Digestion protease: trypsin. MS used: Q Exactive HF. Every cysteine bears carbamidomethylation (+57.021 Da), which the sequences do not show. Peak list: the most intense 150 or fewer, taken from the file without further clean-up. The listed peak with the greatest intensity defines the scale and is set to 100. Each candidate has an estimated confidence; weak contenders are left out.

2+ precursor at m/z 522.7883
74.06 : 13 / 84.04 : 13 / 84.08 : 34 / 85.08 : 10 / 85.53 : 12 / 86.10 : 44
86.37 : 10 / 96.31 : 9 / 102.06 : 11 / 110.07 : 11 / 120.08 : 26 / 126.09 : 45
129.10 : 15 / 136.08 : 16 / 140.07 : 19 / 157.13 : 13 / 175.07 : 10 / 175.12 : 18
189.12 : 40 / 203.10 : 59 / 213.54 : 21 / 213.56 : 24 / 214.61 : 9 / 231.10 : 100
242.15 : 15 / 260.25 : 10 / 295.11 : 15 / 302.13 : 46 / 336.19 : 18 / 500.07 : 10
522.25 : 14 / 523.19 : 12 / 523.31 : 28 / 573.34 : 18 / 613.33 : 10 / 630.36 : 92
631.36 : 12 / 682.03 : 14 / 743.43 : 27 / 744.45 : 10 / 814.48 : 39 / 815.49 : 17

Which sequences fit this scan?
TEAIGPSTIR
Estimated probability: 99%

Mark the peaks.
231.10 b2, 630.36 y6, 203.10 a2, 302.13 b3, 86.10 imm. L/I, 814.48 y8, 743.43 y7, 175.12 y1, 573.34 y5, 815.49 y8 M+1, 242.15 int(AIG), 74.06 a1, 84.04 imm. E-18, 631.36 y6 M+1, 102.06 imm. E, 613.33 y6-17

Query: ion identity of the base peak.
m/z 231.10 = b2; the first 2 residues (TE), charge 1+.

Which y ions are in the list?
y1, y5, y6, y7 and y8.

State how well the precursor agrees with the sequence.
The calculated value is m/z 522.7878, and the resulting error is +0.9 ppm.

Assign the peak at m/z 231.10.
The m/z 231.10 peak is b2, meaning the first 2 residues (TE), charge 1+.